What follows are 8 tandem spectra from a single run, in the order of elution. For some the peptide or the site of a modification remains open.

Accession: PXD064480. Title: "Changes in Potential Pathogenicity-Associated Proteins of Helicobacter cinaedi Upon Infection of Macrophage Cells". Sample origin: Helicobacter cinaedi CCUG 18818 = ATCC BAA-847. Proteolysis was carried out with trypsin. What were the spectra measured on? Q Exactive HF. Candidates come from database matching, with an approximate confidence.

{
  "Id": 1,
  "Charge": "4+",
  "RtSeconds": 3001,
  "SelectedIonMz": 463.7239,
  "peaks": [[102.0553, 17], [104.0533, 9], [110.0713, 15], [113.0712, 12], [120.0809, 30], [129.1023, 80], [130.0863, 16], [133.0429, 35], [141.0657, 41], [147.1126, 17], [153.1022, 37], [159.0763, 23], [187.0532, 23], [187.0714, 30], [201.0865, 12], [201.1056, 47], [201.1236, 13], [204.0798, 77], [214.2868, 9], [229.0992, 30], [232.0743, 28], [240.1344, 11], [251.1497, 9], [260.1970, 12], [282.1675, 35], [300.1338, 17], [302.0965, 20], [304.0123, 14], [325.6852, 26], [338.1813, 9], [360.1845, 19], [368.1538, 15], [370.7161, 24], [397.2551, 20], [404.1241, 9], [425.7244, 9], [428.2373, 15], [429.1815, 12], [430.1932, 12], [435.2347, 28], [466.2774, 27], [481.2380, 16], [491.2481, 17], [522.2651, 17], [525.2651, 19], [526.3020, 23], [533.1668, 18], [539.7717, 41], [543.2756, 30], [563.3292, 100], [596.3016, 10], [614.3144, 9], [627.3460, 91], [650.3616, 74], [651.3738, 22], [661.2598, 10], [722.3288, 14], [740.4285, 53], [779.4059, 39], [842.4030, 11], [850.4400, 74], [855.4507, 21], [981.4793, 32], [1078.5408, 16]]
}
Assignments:
102.0553 → imm. E
104.0533 → imm. M
129.1023 → y1-H2O
130.0863 → y1-NH3
133.0429 → a1
147.1126 → y1
159.0763 → int AN[Deamidated]-CO
187.0714 → int AN[Deamidated]
201.0865 → int AE
201.1056 → int PM-CO
204.0798 → a2
229.0992 → int PM
232.0743 → b2
282.1675 → y4^2
302.0965 → int N[Deamidated]GE
325.6852 → y5^2
360.1845 → y9^3
404.1241 → b4
425.7244 → y7^2
429.1815 → int PMAE
430.1932 → int N[Deamidated]GEK
466.2774 → y3
491.2481 → y8^2
533.1668 → b5
539.7717 → y9^2
563.3292 → y4
650.3616 → y5
661.2598 → b6
779.4059 → y6
850.4400 → y7
981.4793 → y8
1078.5408 → y9
Putative IDs: {"C[Carbamidomethyl]AN[Deamidated]GEKLPMAESPYRK": "95%"}
PTMs: carbamidomethylation on C1 and deamidation on N3; Precursor mass error: +0.5 ppm; Bonds covered: 12 of 15; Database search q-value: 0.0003; Measured neutral mass: 1850.866 Da; Order not shown by the fragments: C1-A2, N3-G4, Y14-R15

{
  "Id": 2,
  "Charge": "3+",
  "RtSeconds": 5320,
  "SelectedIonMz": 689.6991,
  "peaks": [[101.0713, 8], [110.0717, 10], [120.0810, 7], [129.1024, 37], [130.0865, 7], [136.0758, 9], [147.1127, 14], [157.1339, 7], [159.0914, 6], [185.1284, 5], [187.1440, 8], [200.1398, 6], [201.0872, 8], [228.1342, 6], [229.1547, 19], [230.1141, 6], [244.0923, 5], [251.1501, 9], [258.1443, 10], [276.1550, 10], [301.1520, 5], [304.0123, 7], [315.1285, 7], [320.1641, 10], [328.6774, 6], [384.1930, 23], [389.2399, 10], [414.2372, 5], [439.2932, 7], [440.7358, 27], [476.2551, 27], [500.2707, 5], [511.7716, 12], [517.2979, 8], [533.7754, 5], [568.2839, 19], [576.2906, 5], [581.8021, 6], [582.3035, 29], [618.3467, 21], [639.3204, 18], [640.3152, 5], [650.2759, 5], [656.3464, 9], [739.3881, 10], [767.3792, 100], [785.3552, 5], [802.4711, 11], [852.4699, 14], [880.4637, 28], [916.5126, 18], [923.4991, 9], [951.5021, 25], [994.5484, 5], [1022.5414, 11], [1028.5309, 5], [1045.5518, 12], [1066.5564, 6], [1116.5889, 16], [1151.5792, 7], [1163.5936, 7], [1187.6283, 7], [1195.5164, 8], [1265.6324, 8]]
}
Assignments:
101.0713 → imm. Q
129.1024 → y1-H2O
130.0865 → y1-NH3
147.1127 → y1
157.1339 → int LA-CO
185.1284 → int LA
200.1398 → int NI-CO
201.0872 → int AE
228.1342 → int NI
230.1141 → int TQ
244.0923 → int EN
258.1443 → y2-H2O
276.1550 → y2
301.1520 → int ATQ
315.1285 → int QAN[Deamidated]
320.1641 → b6^2
384.1930 → b7^2
389.2399 → y3
414.2372 → int IATQ
440.7358 → b8^2
476.2551 → b9^2
500.2707 → y4-NH3
511.7716 → b10^2
517.2979 → y4
568.2839 → b5
576.2906 → b11^2
618.3467 → y5
639.3204 → b6
739.3881 → a7
767.3792 → b7
802.4711 → y7
852.4699 → a8
880.4637 → b8
916.5126 → y8
951.5021 → b9
994.5484 → a10
1022.5414 → b10
1028.5309 → y9-NH3
1045.5518 → y9
1116.5889 → y10
1151.5792 → b11
1187.6283 → y11
1265.6324 → b12
Putative IDs: {"RPQAN[Deamidated]AQLAAENIATQLEK": "90%"}
PTMs: deamidation on N5; Precursor mass error: -0.1 ppm; Bonds covered: 13 of 18; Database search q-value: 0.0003; Measured neutral mass: 2066.075 Da; Order not shown by the fragments: R1-N5, I13-A14

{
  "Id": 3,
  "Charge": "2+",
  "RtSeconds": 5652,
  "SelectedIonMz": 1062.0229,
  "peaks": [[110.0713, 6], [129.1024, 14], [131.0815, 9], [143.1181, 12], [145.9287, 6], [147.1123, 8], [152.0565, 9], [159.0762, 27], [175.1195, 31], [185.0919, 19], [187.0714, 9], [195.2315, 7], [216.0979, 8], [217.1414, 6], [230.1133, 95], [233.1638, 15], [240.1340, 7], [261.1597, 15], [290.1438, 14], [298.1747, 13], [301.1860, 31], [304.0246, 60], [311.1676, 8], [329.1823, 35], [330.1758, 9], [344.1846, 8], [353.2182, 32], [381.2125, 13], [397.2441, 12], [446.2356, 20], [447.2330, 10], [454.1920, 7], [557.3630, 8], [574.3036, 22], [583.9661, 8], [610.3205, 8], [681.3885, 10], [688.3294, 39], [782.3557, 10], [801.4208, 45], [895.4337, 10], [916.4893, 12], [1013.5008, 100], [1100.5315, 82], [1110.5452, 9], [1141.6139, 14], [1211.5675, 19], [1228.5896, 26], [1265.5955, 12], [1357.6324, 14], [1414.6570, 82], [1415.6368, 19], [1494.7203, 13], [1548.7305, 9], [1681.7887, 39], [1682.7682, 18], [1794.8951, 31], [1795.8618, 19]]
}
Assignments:
131.0815 → a2
159.0762 → b2
175.1195 → y1
185.0919 → int SP
187.0714 → int GE
216.0979 → int QS
230.1133 → b3
290.1438 → y2
301.1860 → a4
311.1676 → b4-H2O
329.1823 → b4
381.2125 → int AVLN[Ammonia-loss]
446.2356 → y4
801.4208 → y7
1013.5008 → y9
1100.5315 → y10
1110.5452 → b12
1211.5675 → y11-NH3
1228.5896 → y11
1357.6324 → y12
1414.6570 → y13
1681.7887 → y16
Putative IDs: {"SAAVLN[Ammonia-loss]GIGEQSPDINQGVDR": "70%"}
Measured neutral mass: 2122.031 Da

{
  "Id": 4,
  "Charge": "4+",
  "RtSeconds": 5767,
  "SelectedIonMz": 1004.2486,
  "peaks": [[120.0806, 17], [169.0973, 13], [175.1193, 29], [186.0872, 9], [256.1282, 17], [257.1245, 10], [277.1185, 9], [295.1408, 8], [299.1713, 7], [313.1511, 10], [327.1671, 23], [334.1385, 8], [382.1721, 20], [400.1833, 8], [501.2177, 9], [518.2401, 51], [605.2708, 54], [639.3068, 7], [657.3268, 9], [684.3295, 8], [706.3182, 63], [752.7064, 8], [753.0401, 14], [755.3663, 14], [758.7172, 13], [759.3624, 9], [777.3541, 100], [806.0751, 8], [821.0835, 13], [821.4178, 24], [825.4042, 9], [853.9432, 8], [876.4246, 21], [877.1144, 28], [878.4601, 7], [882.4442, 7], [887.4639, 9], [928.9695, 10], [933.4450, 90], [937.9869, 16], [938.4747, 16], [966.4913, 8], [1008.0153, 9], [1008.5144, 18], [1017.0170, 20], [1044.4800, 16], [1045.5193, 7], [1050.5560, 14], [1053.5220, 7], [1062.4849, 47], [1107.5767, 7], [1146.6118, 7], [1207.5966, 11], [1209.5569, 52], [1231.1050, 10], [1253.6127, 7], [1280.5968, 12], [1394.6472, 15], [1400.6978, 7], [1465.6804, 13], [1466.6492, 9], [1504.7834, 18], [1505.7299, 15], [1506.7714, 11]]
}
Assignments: no ion series assigned
Putative IDs: no confident match
Measured neutral mass: 4012.965 Da

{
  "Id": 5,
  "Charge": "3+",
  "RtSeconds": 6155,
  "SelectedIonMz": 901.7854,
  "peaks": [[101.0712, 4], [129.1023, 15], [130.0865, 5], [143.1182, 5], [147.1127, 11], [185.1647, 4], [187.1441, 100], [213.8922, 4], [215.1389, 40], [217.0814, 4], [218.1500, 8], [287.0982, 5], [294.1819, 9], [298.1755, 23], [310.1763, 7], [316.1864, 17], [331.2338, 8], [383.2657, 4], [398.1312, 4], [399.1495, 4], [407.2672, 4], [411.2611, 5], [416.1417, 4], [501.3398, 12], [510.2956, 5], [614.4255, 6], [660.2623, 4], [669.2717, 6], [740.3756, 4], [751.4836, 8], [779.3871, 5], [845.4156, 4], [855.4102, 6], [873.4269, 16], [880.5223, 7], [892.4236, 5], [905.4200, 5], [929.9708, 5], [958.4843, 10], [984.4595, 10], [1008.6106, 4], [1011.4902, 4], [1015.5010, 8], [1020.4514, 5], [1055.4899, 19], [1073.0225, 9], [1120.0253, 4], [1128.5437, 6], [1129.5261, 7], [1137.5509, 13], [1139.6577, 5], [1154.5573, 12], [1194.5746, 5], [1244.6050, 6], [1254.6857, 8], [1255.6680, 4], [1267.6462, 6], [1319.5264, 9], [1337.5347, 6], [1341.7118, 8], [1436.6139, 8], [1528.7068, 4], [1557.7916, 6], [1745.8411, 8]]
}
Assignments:
129.1023 → y1-H2O
130.0865 → y1-NH3
147.1127 → y1
187.1441 → a2
215.1389 → b2
217.0814 → int SE
218.1500 → y2
287.0982 → int DNG
298.1755 → b3-H2O
316.1864 → b3
331.2338 → y3
411.2611 → b4-H2O
416.1417 → int EDNG
501.3398 → y5
614.4255 → y6
751.4836 → y7
873.4269 → y16^2
880.5223 → y8
929.9708 → y17^2
958.4843 → y18^2
1008.6106 → y9
1015.5010 → y19^2
1073.0225 → y20^2
1137.5509 → y21^2
1139.6577 → y10
1244.6050 → y23^2
1254.6857 → y11
1341.7118 → y12
1557.7916 → y14
1745.8411 → y16
Putative IDs: {"TLTIEDNGIGMSESDMKEHLGIIAK with an M+1 precursor": "99%"}
PTMs: none; Bonds covered: 20 of 24; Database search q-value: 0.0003; Measured neutral mass: 2702.334 Da (M+1 peak); Order not shown by the fragments: T1-L2, G10-M11, S12-E13, G21-I22

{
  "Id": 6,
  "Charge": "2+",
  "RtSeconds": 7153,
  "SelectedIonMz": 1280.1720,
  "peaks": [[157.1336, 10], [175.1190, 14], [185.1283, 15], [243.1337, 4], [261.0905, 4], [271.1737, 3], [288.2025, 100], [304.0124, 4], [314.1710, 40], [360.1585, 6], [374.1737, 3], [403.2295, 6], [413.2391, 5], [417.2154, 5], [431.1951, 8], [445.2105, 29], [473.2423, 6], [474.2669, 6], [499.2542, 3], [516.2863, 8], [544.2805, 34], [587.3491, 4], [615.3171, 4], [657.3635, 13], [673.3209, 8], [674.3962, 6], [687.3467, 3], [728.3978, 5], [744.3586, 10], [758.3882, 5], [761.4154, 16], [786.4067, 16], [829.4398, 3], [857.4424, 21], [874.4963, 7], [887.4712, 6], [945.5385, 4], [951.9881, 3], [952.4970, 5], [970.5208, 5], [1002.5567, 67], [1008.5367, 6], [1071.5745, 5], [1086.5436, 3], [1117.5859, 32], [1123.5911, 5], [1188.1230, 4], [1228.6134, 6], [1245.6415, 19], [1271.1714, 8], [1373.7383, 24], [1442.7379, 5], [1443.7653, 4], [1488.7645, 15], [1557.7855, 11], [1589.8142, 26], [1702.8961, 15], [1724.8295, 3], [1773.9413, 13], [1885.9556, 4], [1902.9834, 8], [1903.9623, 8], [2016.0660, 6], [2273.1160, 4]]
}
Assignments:
157.1336 → a2
175.1190 → y1
185.1283 → b2
243.1337 → int IE
261.0905 → int EM
271.1737 → y2-NH3
288.2025 → y2
314.1710 → b3
360.1585 → int EMV
374.1737 → int IEM
403.2295 → y3
413.2391 → int VLEA
417.2154 → a4
445.2105 → b4
473.2423 → int IEMV
474.2669 → y4
516.2863 → a5
544.2805 → b5
587.3491 → y5
657.3635 → b6
761.4154 → y7
786.4067 → b7
857.4424 → b8
874.4963 → y8
887.4712 → y17^2
945.5385 → y9
951.9881 → y18^2
952.4970 → y18^2 iso1
970.5208 → b9
1002.5567 → y10
1008.5367 → y19^2
1071.5745 → b10
1117.5859 → y11
1123.5911 → y21^2
1228.6134 → y12-NH3
1245.6415 → y12
1271.1714 → parent-H2O^2
1373.7383 → y13
1488.7645 → y14
1557.7855 → b14
1589.8142 → y15
1702.8961 → y16
1773.9413 → y17
1885.9556 → b18
1902.9834 → y18
2016.0660 → y19
Putative IDs: {"AIEMVLEALTDKQN[Deamidated]GAISSLADIR": "99%"}
PTMs: deamidation on N14; Precursor mass error: +1.3 ppm; Bonds covered: 22 of 23; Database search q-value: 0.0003; Measured neutral mass: 2558.329 Da; Order not shown by the fragments: A1-I2

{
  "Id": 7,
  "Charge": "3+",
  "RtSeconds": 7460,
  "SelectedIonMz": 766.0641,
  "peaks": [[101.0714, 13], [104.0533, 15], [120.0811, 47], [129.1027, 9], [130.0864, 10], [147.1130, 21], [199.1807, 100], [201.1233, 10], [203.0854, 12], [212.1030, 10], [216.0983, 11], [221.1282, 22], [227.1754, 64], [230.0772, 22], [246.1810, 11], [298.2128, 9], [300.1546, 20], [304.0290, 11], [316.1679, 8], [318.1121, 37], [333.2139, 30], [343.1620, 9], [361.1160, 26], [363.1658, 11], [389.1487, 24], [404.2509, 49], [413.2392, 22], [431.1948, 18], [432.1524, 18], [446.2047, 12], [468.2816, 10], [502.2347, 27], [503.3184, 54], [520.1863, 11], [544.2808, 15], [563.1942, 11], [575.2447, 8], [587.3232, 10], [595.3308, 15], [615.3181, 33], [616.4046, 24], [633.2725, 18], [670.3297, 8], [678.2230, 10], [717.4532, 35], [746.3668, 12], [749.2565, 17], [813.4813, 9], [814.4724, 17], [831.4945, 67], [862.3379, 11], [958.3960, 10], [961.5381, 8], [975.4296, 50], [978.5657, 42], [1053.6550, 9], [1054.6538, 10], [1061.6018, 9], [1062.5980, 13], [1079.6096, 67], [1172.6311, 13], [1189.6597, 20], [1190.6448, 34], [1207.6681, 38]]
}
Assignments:
101.0714 → imm. Q
104.0533 → imm. M
120.0811 → imm. F
129.1027 → y1-H2O
130.0864 → y1-NH3
147.1130 → y1
199.1807 → a2
203.0854 → int MA
216.0983 → int NT
227.1754 → b2
230.0772 → int ND
246.1810 → y2
298.2128 → b3
300.1546 → int LAD
318.1121 → int ADM
333.2139 → y3
343.1620 → int NDI
361.1160 → int MND
363.1658 → int TFN
389.1487 → int ADMA
404.2509 → y4
413.2392 → b4
431.1948 → int LADM
432.1524 → int AMND
503.3184 → y5
544.2808 → b5
587.3232 → a6
595.3308 → y11-H2O^2
615.3181 → b6
616.4046 → y6
717.4532 → y7
813.4813 → y8-H2O
814.4724 → y8-NH3
831.4945 → y8
958.3960 → b9-NH3
961.5381 → y9-NH3
975.4296 → b9
978.5657 → y9
1061.6018 → y10-H2O
1062.5980 → y10-H2O iso1
1079.6096 → y10
1189.6597 → y11-H2O
1190.6448 → y11-NH3
1207.6681 → y11
Putative IDs: {"ILADMAMNDIQTFNTIVASVK with an M+1 precursor": "99%"}
PTMs: none; Bonds covered: 17 of 20; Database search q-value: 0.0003; Measured neutral mass: 2295.170 Da (M+1 peak); Order not shown by the fragments: M7-D9

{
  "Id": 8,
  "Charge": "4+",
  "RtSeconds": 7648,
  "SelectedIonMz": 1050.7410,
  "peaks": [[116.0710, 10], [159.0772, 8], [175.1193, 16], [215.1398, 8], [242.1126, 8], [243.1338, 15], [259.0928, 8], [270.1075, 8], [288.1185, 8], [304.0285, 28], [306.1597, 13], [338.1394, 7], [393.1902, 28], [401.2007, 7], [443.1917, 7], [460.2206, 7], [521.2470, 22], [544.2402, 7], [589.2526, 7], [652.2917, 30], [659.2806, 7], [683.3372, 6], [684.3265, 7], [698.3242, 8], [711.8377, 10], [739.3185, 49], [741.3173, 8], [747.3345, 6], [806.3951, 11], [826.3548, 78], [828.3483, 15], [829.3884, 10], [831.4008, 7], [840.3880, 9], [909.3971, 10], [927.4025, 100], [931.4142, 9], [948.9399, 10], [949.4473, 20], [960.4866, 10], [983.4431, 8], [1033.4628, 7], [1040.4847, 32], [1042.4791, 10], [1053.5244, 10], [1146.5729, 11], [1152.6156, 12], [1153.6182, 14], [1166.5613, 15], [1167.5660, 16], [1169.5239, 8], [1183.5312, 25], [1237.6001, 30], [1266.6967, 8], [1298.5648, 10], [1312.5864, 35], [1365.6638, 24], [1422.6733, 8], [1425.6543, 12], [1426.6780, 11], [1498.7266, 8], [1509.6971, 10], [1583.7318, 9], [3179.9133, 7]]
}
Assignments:
159.0772 → b2
175.1193 → y1
215.1398 → int IT
243.1338 → int EL
259.0928 → int EE
270.1075 → b3-H2O
288.1185 → b3
306.1597 → y2
393.1902 → y3
401.2007 → b4
521.2470 → y4
652.2917 → y5
659.2806 → b6
739.3185 → y6
826.3548 → y7
829.3884 → b8
909.3971 → y8-H2O
927.4025 → y8
1040.4847 → y9
1169.5239 → y10
1298.5648 → y11
Putative IDs: {"ASELEEAVSH[Oxidation]LAQGSTSQASSLEQTASAIEEITSSMQSMR with an M+2 precursor": "85%"}
PTMs: oxidation on H10; Bonds covered: 16 of 39; Measured neutral mass: 4198.935 Da (M+2 peak); Order not shown by the fragments: A1-S2, A7-V8, S9-I29